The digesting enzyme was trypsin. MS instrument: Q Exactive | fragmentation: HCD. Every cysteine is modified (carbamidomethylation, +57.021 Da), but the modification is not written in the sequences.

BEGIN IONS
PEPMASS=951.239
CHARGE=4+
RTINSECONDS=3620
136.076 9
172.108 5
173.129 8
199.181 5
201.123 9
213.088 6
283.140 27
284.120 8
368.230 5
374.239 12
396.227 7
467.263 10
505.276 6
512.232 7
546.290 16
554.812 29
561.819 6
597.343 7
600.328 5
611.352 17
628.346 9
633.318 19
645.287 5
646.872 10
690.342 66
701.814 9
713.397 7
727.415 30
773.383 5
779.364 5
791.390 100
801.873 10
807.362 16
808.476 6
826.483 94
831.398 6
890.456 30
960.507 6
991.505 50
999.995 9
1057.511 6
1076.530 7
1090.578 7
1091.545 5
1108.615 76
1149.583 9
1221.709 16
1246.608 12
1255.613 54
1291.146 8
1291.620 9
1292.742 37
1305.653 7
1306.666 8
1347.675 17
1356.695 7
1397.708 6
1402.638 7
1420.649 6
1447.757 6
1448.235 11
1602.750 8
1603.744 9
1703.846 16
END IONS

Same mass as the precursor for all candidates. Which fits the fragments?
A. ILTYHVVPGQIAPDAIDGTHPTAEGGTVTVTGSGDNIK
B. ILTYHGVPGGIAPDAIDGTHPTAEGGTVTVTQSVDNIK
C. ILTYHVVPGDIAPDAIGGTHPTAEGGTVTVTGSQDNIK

A
Matched fragment ions of the b and y series: 26 for A, 5 for B and 4 for C.

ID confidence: near certain
Assigned peaks:
y3: 374.24
y5: 546.29
y6: 633.32
y7: 690.34
y8: 791.39
y9: 890.46
y10: 991.51
y11: 1090.58
y14: 1305.65
y18: 1703.85
y21²⁺: 1000.00
y22²⁺: 1057.51
y24²⁺: 1149.58
y26²⁺: 1255.61
y27²⁺: 1291.15
y28²⁺: 1347.68
b5: 628.35
b6: 727.42
b7: 826.48
b10: 1108.62
b10²⁺: 554.81
b11: 1221.71
b11²⁺: 611.35
b12: 1292.74
b12²⁺: 646.87
b27²⁺: 1356.70
y8-H2O: 773.38
y26-H2O²⁺: 1246.61
b7-H2O: 808.48
b28-NH3²⁺: 1397.71
b29-H2O²⁺: 1447.76
b29-NH3²⁺: 1448.24
a2: 199.18
int TV-CO: 173.13
int TV: 201.12
int PD: 213.09
int PGQ: 283.14
int PGQI: 396.23
int PGQIA: 467.26
Y immonium: 136.08
y14 iso1: 1306.67